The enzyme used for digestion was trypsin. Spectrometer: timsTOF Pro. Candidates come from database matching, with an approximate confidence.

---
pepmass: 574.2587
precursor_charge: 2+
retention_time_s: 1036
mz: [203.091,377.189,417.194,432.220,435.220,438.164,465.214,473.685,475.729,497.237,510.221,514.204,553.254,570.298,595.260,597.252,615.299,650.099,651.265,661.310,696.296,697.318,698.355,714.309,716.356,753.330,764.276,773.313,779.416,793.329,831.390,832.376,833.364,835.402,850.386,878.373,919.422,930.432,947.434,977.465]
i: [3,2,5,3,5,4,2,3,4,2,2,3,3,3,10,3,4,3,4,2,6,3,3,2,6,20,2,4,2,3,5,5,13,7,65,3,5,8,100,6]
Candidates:
1. EAPPGTC(cam)PYR [0.90]
Molecular formula: C49H74N14O16S | Precursor error: -8.7 ppm | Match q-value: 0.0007 | Observed mass: 1146.503 Da
Assignments: {"y8": 947.434, "y7": 850.386, "y6": 753.330, "y7-NH3": 833.364, "y4": 595.260, "y5": 696.296, "y7-H2O": 832.376, "b6": 553.254, "y8-H2O(2+)": 465.214}